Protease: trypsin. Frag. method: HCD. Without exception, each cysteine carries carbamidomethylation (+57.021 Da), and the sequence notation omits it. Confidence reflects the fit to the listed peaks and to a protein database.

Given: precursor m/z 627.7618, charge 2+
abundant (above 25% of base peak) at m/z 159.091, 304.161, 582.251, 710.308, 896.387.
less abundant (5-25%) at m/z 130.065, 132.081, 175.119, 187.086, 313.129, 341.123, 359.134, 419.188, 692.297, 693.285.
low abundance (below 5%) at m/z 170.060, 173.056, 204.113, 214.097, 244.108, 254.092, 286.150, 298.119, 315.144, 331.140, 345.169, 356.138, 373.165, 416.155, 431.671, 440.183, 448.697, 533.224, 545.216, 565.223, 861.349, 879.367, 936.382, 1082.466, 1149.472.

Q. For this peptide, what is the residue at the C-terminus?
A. The residue is arginine (R).

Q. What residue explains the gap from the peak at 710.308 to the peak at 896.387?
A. That is a gap of 186.079, so it matches tryptophan (W) (residue mass 186.079).

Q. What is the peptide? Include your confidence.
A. N[+0.9840]GWWQYDER [almost certain]

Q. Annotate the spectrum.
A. 159.091 (imm(W)); 173.056 (b2); 175.119 (y1); 244.108 (internal GW); 286.150 (y2-H2O); 304.161 (y2); 315.144 (internal WQ); 331.140 (a3); 341.123 (b3-H2O); 345.169 (internal WW-CO); 359.134 (b3); 373.165 (internal WW); 419.188 (y3); 440.183 (y6-NH3++); 448.697 (y6++); 533.224 (y7-NH3++); 545.216 (b4); 565.223 (y4-NH3); 582.251 (y4); 692.297 (y5-H2O); 693.285 (y5-NH3); 710.308 (y5); 879.367 (y6-NH3); 896.387 (y6); 1082.466 (y7)

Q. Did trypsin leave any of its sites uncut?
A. None present.